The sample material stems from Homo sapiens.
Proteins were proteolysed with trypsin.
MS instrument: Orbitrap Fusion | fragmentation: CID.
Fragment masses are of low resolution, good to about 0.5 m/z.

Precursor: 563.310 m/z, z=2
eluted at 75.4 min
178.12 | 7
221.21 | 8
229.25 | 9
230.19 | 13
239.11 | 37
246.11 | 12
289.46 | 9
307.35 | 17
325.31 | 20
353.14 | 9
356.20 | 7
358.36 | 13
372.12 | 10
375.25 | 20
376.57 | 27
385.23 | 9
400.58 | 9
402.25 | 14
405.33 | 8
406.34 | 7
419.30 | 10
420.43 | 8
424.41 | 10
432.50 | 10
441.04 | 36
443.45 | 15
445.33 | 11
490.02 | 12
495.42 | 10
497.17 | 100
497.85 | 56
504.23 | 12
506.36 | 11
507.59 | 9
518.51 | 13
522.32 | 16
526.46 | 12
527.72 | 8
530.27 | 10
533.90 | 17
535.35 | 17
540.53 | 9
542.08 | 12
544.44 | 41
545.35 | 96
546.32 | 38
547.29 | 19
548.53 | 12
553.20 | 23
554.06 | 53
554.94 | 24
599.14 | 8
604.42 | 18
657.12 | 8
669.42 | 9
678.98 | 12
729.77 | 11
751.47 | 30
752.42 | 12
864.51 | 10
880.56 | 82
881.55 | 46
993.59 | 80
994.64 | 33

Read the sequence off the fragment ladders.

Precursor m/z = 563.310, charge = 2+, neutral mass = 1124.605 Da.

From the C-terminus, the y series, with water plus one proton (19.018) as its origin:
y2 246.11: +227.09 = a gap that could be A + R, or L/I + N, or Q + V
y3 375.25: +129.14 = E
y4 522.32: +147.07 = F
y5 669.42: +147.10 = F
Delta (MH+ - last y): 456.19 = a gap that could be A + R, or L/I + N, or Q + V, after taking off the terminal +229.16

Stepping through the b ions from the N-terminus, beginning from a proton (1.007):
b1 358.36: +357.35 = Q with the terminal +229.16
b3 604.42: +246.06 = a gap that could be D + M, or F + V, or M(+15.99) + V
b4 751.47: +147.05 = F
b5 880.56: +129.09 = E
b6 993.59: +113.03 = L/I
Mass difference, last b ion to MH+ minus H2O: 114.01 = N

Joining the ladders at b 358.36 and y 669.42: 98.84 = V

The peptide in the match is (+229.16)-QVFFELN, at 1124.607 Da by calculation. The mass differences alone cannot distinguish L from I.

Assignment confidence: very strong, 99%
Peak annotations: 880.56 is b5, 993.59 is b6, 554.06 is precursor-H2O++, 881.55 is b5 13C, 994.64 is b6 13C, 751.47 is b4, 375.25 is y3, 604.42 is b3, 522.32 is y4, 358.36 is b1, 752.42 is b4 13C, 246.11 is y2, 669.42 is y5